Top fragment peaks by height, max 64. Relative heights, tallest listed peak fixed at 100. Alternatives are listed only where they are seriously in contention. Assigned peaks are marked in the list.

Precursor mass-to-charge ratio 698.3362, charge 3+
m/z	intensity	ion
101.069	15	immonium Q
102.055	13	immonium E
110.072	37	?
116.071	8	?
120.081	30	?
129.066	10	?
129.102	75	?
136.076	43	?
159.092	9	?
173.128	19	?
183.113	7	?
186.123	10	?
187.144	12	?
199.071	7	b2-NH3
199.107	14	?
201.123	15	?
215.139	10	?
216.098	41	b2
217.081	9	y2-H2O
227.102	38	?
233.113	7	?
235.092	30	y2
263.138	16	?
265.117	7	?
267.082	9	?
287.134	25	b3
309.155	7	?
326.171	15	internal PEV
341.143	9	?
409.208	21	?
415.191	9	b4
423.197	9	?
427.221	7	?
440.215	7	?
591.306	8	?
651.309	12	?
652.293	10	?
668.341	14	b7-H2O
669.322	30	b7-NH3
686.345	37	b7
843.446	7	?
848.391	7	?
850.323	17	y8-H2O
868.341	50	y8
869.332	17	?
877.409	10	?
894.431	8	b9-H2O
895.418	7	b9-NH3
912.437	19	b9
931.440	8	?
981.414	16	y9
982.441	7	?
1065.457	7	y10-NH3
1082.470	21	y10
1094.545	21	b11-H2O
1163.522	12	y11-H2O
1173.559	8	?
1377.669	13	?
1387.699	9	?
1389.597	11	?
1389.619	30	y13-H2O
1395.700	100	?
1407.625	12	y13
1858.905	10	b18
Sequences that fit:
  TNAQTGLPEVTIGKC(+57.02)SSNTD	90%
Mass error: +6.0 ppm | Intensity explained: 42% | Backbone bonds with an ion: 9 of 19 | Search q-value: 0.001 | Precursor neutral mass: 2091.987 Da | Order not shown by the fragments: T1-N2, T5-L7, P8-E9, G13-N18, T19-D20

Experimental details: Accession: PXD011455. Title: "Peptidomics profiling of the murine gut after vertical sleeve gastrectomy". This one is from Mus musculus. Sample preparation did not include digestion with a protease. Spectra were acquired on Q Exactive.